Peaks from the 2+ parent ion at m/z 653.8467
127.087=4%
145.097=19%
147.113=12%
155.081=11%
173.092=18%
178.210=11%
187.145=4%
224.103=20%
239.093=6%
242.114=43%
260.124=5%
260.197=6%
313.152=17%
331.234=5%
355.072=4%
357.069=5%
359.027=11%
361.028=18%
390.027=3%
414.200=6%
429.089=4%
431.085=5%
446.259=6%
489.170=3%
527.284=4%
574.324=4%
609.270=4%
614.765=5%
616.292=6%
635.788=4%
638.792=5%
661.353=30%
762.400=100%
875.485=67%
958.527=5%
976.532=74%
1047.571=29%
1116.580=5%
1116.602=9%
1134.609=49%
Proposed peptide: ATSATLTSQDALK
Certainty: secure, 99%
Mods: none
Calculated mass: 1305.6776 Da
Precursor error: +0.9 ppm
Protein match: Pyruvate dehydrogenase E1 component subunit alpha (LOC113499844, A0A7E5W6S4)
Specificity: one end was not made by the enzyme
Peaks accounted for:
y1 +K	147.113
y2 +L	260.197
y3 +A	331.234
y4 +D	446.259
y5 +Q	574.324
y6 +S	661.353
y7 +T	762.400
y8 +L	875.485
y9 +T	976.532
y10 +A	1047.571
y11 +S	1134.609
b2 +AT	173.092
b3 +S	260.124
y9-H2O	958.527
b2-H2O	155.081
b3-H2O	242.114
b4-H2O	313.152
b5-H2O	414.200
b6-H2O	527.284
a2	145.097

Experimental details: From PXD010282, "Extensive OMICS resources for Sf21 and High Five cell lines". The study covers Spodoptera frugiperda and Trichoplusia ni. Sample conditions: strain: High Five; material: cells; extract: tryptic peptides, high pH reversed-phase prefractionated; method: MaxQuant Andromeda peak list, HCD FTMS. Proteolysis was carried out with trypsin. Processing: isotope clusters collapsed and converted to charge 1; other peaks left as measured.